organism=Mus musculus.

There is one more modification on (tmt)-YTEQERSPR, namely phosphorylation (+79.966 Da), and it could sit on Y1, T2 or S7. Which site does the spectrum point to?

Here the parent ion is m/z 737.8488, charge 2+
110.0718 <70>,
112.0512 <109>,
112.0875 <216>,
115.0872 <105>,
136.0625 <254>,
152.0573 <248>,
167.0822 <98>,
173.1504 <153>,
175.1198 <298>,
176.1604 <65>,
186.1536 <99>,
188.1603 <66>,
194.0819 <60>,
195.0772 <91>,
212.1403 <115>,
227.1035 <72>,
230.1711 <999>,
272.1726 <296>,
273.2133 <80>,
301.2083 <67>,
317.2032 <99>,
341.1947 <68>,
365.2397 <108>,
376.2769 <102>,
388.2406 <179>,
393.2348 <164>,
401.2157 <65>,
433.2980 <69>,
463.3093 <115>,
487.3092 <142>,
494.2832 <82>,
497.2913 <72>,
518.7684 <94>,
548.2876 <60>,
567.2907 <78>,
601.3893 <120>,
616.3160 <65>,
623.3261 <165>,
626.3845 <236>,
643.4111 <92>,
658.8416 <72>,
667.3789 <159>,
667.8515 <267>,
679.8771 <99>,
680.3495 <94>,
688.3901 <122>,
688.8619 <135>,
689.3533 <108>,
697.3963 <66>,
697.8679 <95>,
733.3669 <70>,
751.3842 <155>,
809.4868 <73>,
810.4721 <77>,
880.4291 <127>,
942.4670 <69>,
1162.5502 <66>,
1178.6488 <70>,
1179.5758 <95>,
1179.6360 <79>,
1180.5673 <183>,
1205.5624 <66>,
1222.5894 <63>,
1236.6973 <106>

It is on S7, making the peptide (tmt)-YTEQERS(ph)PR. The signal assigned to b3 at 623.3261, b4 at 751.3842 and b5 at 880.4291 is compatible with S7 and not with T2. b1 at 393.2348, b3 at 623.3261 and b4 at 751.3842 will fit S7 but will not fit Y1.

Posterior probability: 0.99
Matched peaks:
  230.1711 whole tag
  175.1198 y1
  272.1726 y2
  112.0875 immonium R-NH3
  623.3261 b3
  393.2348 b1
  751.3842 b4
  688.8619 parent-H3PO4²⁺
  880.4291 b5
  365.2397 a1
  689.3533 parent-H3PO4²⁺ M+1
  518.7684 b6²⁺
  494.2832 b2
  497.2913 y4-H3PO4
  341.1947 y3-H3PO4